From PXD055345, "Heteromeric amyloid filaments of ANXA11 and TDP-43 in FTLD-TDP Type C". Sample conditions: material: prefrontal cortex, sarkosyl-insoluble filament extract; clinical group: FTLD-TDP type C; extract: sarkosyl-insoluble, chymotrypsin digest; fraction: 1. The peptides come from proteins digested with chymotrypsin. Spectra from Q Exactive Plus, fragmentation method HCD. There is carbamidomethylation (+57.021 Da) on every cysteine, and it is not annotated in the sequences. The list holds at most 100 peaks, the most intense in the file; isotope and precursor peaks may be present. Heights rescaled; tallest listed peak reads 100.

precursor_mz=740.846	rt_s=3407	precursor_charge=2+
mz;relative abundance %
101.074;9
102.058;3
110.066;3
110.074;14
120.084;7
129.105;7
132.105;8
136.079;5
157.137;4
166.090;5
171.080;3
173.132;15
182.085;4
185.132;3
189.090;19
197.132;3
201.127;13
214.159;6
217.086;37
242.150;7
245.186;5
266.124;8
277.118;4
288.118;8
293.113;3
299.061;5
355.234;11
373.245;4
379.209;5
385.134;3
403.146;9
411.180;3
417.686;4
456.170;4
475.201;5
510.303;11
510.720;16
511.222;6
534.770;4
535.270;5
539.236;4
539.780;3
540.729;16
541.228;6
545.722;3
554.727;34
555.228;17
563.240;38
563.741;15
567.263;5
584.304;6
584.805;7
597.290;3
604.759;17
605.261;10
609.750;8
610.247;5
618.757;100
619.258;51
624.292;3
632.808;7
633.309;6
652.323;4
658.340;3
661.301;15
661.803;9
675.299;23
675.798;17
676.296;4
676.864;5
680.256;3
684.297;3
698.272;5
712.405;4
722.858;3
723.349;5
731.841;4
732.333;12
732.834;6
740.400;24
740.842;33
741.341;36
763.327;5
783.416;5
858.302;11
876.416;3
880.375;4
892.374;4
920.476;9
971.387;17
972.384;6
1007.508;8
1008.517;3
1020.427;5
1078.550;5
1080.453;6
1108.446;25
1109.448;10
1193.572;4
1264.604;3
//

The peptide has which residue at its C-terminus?
The residue is leucine or isoleucine (L/I).

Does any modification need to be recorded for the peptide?
None.

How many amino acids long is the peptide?
It has 13 residues.

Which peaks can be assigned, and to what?
y2 +IL: 245.186
y3 +Q: 373.245
y4 +H: 510.303
y6 +CI: 783.416
y7 +H: 920.476
y8 +S: 1007.508
y9 +A: 1078.550
y9++: 539.780
y10 +D: 1193.572
y10++: 597.290
y11 +A: 1264.604
y11++: 632.808
b3 +SEA: 288.118
b4 +D: 403.146
b7 +ASH: 698.272
b8 +C: 858.302
b9 +I: 971.387
b10 +H: 1108.446
b10++: 554.727
b11++ +Q: 618.757
b12++ +I: 675.299
y3-H2O: 355.234
y11-NH3++: 624.292
b4-H2O: 385.134
b5-H2O: 456.170
b7-H2O: 680.256
b10-H2O++: 545.722
b11-H2O++: 609.750
a10: 1080.453
precursor-H2O++: 731.841
precursor-NH3++: 732.333
precursor++: 740.842
QI internal: 242.150
HQ internal: 266.124
IHQ internal: 379.209
HCI internal: 411.180
CIHQ internal: 539.236
b10++ iso1: 555.228
b11-H2O++ iso1: 610.247
b11++ iso1: 619.258
y11++ iso1: 633.309
b12++ iso1: 675.798
b12++ iso2: 676.296
precursor-NH3++ iso1: 732.834
precursor++ iso1: 741.341
b9 iso1: 972.384
y8 iso1: 1008.517
b10 iso1: 1109.448

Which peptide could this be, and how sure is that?
SEADASHCIHQIL (confident)

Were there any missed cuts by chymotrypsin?
Zero.

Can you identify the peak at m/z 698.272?
The ion at m/z 698.272 is b7, corresponding to the first 7 residues (SEADASH), charge 1+.